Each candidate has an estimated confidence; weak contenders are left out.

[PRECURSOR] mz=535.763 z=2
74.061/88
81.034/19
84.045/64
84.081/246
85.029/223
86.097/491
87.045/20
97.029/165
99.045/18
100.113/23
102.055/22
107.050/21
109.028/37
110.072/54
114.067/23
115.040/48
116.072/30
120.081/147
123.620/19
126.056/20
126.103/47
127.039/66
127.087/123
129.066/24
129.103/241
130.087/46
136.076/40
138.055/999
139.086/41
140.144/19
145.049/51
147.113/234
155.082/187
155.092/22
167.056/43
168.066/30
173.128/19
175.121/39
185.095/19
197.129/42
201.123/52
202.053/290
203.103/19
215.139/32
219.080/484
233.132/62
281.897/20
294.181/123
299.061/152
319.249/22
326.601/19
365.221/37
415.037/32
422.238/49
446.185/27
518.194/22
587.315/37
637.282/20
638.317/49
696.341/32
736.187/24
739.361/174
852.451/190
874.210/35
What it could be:
#1 AM[Oxidation]ITSEGAFK, confident, 99%
Formula: C46H75N11O16S; Backbone bonds with an ion: 7 of 9; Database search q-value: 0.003; Neutral mass: 1069.511 Da
Assignments: 74.061: imm(T), 84.045: imm(E-H2O), 84.081: imm(K-NH3), 86.097: imm(L/I), 102.055: imm(E), 120.081: imm(F), 129.103: y1-H2O, 130.087: y1-NH3, 147.113: y1, 155.082: b2-CH4SO, 219.080: b2, 294.181: y2, 365.221: y3, 422.238: y4, 638.317: y6, 739.361: y7, 852.451: y8

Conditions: Digestion was done with trypsin. Run on Q Exactive Plus. Multiply charged fragments may be listed at their singly charged m/z, since the data were charge-deconvoluted.